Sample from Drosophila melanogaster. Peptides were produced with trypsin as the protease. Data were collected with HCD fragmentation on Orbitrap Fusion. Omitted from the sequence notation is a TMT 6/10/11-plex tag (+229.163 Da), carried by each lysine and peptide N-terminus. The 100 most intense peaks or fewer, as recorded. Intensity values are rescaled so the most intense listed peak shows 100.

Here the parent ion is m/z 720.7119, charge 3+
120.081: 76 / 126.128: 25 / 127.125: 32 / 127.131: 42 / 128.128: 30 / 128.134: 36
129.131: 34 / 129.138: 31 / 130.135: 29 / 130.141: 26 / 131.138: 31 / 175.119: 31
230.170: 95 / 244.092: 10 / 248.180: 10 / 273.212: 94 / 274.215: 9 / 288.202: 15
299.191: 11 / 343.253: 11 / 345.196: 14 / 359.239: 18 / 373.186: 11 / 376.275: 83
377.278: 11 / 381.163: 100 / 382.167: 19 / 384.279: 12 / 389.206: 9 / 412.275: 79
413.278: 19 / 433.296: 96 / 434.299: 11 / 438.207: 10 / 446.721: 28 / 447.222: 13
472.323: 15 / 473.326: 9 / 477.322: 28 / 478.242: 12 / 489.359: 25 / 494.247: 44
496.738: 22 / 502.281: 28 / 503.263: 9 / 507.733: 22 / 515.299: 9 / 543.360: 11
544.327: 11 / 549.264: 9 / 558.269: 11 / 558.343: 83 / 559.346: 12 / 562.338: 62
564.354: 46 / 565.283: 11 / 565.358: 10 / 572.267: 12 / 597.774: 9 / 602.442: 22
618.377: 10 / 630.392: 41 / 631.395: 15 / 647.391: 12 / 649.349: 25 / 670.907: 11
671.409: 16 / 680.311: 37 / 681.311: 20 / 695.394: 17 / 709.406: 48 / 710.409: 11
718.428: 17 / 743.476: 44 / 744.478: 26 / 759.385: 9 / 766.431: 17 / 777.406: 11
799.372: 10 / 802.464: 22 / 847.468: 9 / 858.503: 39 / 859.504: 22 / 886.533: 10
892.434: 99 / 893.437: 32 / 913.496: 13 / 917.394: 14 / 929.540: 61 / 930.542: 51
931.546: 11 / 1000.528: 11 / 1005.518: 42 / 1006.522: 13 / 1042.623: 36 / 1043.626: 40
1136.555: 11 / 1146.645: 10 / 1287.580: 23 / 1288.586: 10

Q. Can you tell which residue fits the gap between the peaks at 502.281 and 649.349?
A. The gap amounts to 147.068; the matching residue is phenylalanine (F) at residue mass 147.068.

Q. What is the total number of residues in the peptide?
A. Number of residues: 15.

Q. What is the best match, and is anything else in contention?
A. ASNFQDLM(ox)LEAMSTK
Reliability: very likely

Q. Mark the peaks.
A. Imm-F 120.081; reporter 126.128; reporter 127.125; reporter 127.131; reporter 128.128; reporter 128.134; reporter 129.131; reporter 129.138; reporter 130.135; reporter 130.141; reporter 131.138; intact tag 230.170; a1 273.212; a1+i 274.215; y1 376.275; y1+i 377.278; y2 477.322; b3 502.281; y3 564.354; y3+i 565.358; b4 649.349; y4 695.394; y5 766.431; b5 777.406; b6 892.434; b6+i 893.437; b7 1005.518; b7+i 1006.522

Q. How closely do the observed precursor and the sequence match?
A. The error is +6.0 ppm relative to the theoretical m/z of 720.7076.

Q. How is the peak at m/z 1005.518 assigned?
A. The peak at m/z 1005.518 comes from b7, that is, the first 7 residues (ASNFQDL), charge 1+.